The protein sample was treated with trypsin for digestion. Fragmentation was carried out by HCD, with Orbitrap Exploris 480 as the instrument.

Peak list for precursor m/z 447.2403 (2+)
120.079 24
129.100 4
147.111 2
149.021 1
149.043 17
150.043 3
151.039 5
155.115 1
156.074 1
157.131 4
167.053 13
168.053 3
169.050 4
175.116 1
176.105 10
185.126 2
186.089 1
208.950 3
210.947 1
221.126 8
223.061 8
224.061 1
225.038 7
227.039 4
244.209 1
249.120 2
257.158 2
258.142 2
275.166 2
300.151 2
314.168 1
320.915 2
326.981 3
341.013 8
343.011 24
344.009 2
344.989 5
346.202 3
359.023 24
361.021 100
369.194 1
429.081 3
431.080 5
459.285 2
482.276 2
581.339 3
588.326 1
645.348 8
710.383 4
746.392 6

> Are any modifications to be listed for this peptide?
No modification to report.

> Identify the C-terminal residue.
Lysine [K].

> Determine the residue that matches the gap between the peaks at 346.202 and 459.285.
The gap is 113.083, which matches leucine or isoleucine (L/I), residue mass 113.084.

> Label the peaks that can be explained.
y1	147.111
y2	275.166
y3	346.202
y4	459.285
y5	588.326
y6	645.348
y7	746.392
b2	249.120
y1-H2O	129.100
y2-H2O	257.158
y2-NH3	258.142
y6-H2O++	314.168
a2	221.126
imm(F)	120.079

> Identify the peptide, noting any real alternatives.
FTGELAQK
Assignment confidence: near certain
Probable second peptide in the scan: ALEVIHGR/2 at m/z 447.76, with y1 175.116, b2 185.126, y3 369.194, y4 482.276, y5 581.339, y6 710.383